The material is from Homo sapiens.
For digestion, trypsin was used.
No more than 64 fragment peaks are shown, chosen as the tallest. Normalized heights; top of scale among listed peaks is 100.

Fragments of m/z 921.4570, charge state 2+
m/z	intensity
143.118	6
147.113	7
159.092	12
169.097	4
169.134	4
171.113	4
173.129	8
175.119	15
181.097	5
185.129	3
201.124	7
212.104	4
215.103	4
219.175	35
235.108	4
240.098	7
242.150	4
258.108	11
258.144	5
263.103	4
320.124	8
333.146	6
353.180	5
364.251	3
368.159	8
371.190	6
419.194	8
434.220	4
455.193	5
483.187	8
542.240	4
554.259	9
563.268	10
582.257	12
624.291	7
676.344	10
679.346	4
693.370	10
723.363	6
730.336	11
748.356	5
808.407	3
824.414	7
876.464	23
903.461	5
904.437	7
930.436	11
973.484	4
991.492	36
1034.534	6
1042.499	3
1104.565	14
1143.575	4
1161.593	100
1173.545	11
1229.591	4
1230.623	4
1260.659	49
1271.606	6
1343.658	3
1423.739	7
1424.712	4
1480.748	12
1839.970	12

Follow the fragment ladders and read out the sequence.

Precursor record: m/z 921.4570 | charge 2+ | neutral mass 1840.899 Da.

y ions: C-terminus first, starting mass water plus a proton (19.018):
y1 175.119: +156.101 = R
y3 434.220: +259.101 = maybe C(+57.02) + V, or M + Q; order not shown
y4 563.268: +129.048 = E
y5 676.344: +113.076 = L/I
y7 876.464: +200.120 = maybe L/I + S, or T + V; order not shown
y8 991.492: +115.028 = D
y9 1104.565: +113.073 = L/I
y10 1161.593: +57.028 = G
y11 1260.659: +99.066 = V
y12 1423.739: +163.080 = Y
y13 1480.748: +57.009 = G
Beyond the last y ion, up to the whole peptide (MH+): 361.16 = a stretch of undetermined residues

From a start of one proton (1.007), the b ions read from the N-terminal end:
b2 215.103: +214.096 = maybe D + V; order not shown
b4 419.194: +204.091 = maybe F + G; order not shown
b5 582.257: +163.063 = Y

Between the cleavages of b 215.103 and y 1480.748, by the precursor mass: 147.06 = F

That gives [214.096 Da]FGYVGLD[200.120 Da]LE[259.101 Da]R; these steps do not settle the rest. L = Leu or Ile.

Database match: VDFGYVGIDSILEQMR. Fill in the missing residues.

VD accounts for the 214.096 gap (calc. 214.095).
SI accounts for the 200.120 gap (calc. 200.116).
QM accounts for the 259.101 gap (calc. 259.099).
Total: 1840.903 Da calculated, 1840.899 Da from the precursor.

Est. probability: 0.99
Peaks accounted for: 143.118 = int(GI-CO) | 171.113 = int(GI) | 173.129 = int(SI-CO) | 175.119 = y1 | 201.124 = int(SI) | 215.103 = b2 | 235.108 = int(DF-CO) | 240.098 = int(EQ-H2O) | 258.108 = int(EQ) | 263.103 = int(DF) | 320.124 = int(DFG) | 353.180 = int(LEQ-H2O) | 368.159 = int(FGY) | 371.190 = int(LEQ) | 419.194 = b4 | 434.220 = y3 | 483.187 = int(DFGY) | 554.259 = a5 | 563.268 = y4 | 582.257 = b5 | 676.344 = y5 | 876.464 = y7 | 973.484 = y8-H2O | 991.492 = y8 | 1104.565 = y9 | 1143.575 = y10-H2O | 1161.593 = y10 | 1260.659 = y11 | 1423.739 = y12 | 1480.748 = y13